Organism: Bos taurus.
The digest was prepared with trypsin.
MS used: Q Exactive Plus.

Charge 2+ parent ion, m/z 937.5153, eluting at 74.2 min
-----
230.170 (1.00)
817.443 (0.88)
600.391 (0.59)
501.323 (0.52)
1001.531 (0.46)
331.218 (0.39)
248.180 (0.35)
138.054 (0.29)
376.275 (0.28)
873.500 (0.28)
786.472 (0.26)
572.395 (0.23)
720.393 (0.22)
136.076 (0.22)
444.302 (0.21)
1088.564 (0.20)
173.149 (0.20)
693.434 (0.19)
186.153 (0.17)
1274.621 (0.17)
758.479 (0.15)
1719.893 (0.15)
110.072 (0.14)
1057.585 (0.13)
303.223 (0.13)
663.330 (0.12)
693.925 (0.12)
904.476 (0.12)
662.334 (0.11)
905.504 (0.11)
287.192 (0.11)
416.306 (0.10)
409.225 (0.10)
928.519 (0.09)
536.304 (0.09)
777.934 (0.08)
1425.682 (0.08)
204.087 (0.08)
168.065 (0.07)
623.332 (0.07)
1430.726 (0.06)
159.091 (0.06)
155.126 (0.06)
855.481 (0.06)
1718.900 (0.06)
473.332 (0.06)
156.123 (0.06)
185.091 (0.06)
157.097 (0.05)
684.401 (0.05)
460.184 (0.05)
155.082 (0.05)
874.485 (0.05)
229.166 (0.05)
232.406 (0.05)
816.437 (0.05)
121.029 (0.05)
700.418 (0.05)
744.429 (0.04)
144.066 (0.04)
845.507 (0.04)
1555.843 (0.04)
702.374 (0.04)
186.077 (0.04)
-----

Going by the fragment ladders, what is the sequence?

The uncharged mass of the precursor at m/z 937.5153 (2+) is 1873.016 Da.

y ladder from the C-terminus, baseline water + proton = 19.018:
y1 376.275: +357.257 = K(+229.16)
y2 536.304: +160.029 = C(+57.02)
y3 623.332: +87.028 = S
y4 720.393: +97.061 = P
y5 817.443: +97.050 = P
y6 904.476: +87.033 = S
y7 1001.531: +97.055 = P
y8 1088.564: +87.033 = S
y ion 1430.726: +342.162 = tentatively R + W, order unknown
Between the last y ion and the whole peptide (MH+): 443.30 = tentatively L/I + T, after taking off the terminal +229.16, order unknown

b series, reading in from the N-terminus, initial value a proton (1.007):
b1 331.218: +330.211 = T with the terminal +229.16
b2 444.302: +113.084 = L/I
b3 501.323: +57.021 = G
b4 600.391: +99.068 = V
b5 786.472: +186.081 = W
b6 873.500: +87.028 = S
b8 1057.585: +184.085 = tentatively P + S, order unknown

We match the spectrum to [TMT6plex]-TIGVWSPSPPSC[Carbamidomethyl]K[TMT6plex], calculated mass 1873.017 Da. These steps cannot tell L from I.

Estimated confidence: high, 99%
Annotation:
m/z 157.097: internal-GV
m/z 159.091: immonium W
m/z 185.091: internal-SP
m/z 230.170: cleaved tag
m/z 303.223: a1
m/z 331.218: b1
m/z 376.275: y1
m/z 416.306: a2
m/z 444.302: b2
m/z 473.332: a3
m/z 501.323: b3
m/z 536.304: y2
m/z 572.395: a4
m/z 600.391: b4
m/z 623.332: y3
m/z 702.374: y4-H2O
m/z 720.393: y4
m/z 758.479: a5
m/z 786.472: b5
m/z 817.443: y5
m/z 845.507: a6
m/z 855.481: b6-H2O
m/z 873.500: b6
m/z 904.476: y6
m/z 928.519: precursor-H2O²⁺
m/z 1001.531: y7
m/z 1057.585: b8
m/z 1088.564: y8
m/z 1430.726: y11